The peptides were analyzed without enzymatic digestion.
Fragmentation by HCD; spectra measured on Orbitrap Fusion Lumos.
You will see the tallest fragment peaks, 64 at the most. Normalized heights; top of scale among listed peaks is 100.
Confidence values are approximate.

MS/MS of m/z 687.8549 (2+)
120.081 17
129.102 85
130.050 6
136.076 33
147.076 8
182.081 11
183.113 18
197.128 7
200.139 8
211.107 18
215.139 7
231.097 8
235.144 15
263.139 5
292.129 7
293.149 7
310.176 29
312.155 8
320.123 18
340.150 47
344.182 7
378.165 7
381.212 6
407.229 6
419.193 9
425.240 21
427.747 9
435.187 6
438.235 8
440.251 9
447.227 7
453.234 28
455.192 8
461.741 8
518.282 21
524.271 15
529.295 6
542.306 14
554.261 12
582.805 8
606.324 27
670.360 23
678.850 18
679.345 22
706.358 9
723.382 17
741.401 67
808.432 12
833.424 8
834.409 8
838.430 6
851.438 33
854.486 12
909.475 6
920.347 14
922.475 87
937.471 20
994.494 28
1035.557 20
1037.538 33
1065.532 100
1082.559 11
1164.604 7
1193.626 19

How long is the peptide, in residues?
Length: 12 residues.

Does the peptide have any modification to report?
Yes. Modification list: cyclisation to pyroglutamate on the N-terminus.

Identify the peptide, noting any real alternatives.
[Gln->pyro-Glu]-QVEIAQREGAKY (99%)

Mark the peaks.
136.08 (Y immonium), 182.08 (y1), 183.11 (a2), 200.14 (int AK), 211.11 (b2), 293.15 (y2-NH3), 310.18 (y2), 312.16 (a3), 340.15 (b3), 381.21 (y3), 425.24 (a4), 438.24 (y4), 453.23 (b4), 461.74 (y8++), 518.28 (y9++), 524.27 (b5), 582.81 (y10++), 678.85 (parent-H2O++), 679.35 (parent-NH3++), 706.36 (y6-NH3), 723.38 (y6), 808.43 (b7), 833.42 (y7-H2O), 834.41 (y7-NH3), 851.44 (y7), 909.48 (a8), 922.48 (y8), 937.47 (b8), 994.49 (b9), 1035.56 (y9), 1037.54 (a10), 1065.53 (b10), 1164.60 (y10), 1193.63 (b11)

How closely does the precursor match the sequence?
Error in ppm: +1.0 (calculated m/z 687.8542).